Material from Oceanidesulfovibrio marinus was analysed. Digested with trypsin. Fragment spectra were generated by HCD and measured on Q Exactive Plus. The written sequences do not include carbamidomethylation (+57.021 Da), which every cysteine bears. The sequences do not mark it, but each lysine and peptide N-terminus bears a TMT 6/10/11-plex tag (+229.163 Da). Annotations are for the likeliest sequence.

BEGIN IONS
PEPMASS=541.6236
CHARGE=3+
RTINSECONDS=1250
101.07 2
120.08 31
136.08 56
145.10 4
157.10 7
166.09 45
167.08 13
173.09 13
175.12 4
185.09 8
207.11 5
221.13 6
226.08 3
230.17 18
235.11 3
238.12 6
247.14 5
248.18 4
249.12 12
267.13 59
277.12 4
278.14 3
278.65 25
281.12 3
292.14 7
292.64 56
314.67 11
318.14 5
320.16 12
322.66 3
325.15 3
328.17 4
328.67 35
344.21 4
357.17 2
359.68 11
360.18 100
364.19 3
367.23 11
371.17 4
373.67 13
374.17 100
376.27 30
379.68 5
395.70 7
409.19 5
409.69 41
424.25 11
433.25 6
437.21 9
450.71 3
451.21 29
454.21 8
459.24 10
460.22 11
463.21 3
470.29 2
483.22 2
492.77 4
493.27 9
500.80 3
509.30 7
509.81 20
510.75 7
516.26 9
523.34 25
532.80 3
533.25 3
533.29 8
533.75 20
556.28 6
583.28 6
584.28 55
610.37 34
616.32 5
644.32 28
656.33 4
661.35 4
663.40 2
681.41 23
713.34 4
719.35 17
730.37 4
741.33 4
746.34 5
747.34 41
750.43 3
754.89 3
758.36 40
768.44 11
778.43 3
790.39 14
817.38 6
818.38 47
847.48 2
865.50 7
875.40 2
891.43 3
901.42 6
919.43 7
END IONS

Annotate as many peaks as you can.
758.36 [b5], 610.37 [y3], 120.08 [Imm-F], 376.27 [y1], 644.32 [b4], 523.34 [y2], 681.41 [y4], 230.17 [cleaved tag], 768.44 [y5], 424.25 [y6-H2O++], 459.24 [b2], 516.26 [b3], 865.50 [y6], 433.25 [y6++], 616.32 [a4], 344.21 [b1], 730.37 [a5], 741.33 [b5-NH3], 750.43 [y5-H2O], 847.48 [y6-H2O], 663.40 [y4-H2O], 101.07 [Imm-Q]

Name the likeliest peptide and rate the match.
NDGQNPSASFK (prob. 99%)

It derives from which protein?
Threonine synthase (thrC, A0A6P1ZHD2), residues 109 to 119.

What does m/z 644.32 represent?
You are looking at b4 at m/z 644.32, which corresponds to the first 4 residues (NDGQ), charge 1+.

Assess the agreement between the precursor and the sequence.
We calculate m/z 541.6228, so the error is +1.5 ppm.